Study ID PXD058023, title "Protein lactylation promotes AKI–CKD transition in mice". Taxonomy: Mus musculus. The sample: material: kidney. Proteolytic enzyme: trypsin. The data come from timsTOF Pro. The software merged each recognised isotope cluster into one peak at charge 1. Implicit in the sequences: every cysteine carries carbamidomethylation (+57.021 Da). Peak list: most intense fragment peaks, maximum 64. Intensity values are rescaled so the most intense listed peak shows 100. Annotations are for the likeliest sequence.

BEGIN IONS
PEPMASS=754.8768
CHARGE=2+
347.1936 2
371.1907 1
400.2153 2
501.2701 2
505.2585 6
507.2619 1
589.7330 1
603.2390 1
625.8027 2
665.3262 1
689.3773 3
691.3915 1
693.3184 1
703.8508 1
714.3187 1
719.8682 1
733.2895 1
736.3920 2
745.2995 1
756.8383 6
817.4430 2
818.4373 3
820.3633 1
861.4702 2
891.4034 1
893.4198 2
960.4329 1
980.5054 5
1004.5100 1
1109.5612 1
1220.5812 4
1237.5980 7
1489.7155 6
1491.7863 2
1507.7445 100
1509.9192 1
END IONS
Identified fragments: 347.1936 = y3; 400.2153 = b3; 505.2585 = y5; 689.3773 = y7; 817.4430 = y8; 891.4034 = b7; 980.5054 = y9; 1004.5100 = b8; 1109.5612 = y10; 1220.5812 = y11-NH3; 1237.5980 = y11
Candidate peptides:
#1 AK(lac)QEYQALSAAEK: 90%
PTMs: lactylation on K2
Formula: C65H105N17O24
Theoretical neutral mass: 1507.7518 Da
Precursor error: -8.5 ppm
Cleavages seen: 8 of 12
From protein: Small ribosomal subunit protein mS27 (Mrps27, Q8BK72)
Residues: 401-413
Observed mass: 1507.739 Da